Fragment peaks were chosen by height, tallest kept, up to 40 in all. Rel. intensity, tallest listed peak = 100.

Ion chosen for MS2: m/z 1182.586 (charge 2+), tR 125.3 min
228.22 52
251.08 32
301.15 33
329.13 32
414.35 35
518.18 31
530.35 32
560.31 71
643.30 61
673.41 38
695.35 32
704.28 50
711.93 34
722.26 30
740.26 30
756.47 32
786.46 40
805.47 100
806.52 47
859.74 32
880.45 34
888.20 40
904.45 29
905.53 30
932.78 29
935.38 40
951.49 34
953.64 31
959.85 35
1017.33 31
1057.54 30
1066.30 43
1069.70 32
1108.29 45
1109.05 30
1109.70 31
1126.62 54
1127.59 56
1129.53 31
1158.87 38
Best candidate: ESGFDGELADLTDDILIYHLK
Estimated probability: 0.90
Monoisotopic mass: 2363.1533 Da | Precursor neutral mass: 2363.157 Da | Order taken from the database: E1-E7, L8-T12, D13-I15, Y18-K21
Interpreted peaks:
560.31  y4
704.28  b7-H2O
786.46  y6
673.41  y5
1129.53  y9
518.18  b5-H2O
722.26  b7

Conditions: Peptides were generated by digestion with trypsin. For these measurements the instrument was Orbitrap Fusion and fragmentation was done by HCD. The fragment scans are low resolution (about ±0.5 m/z).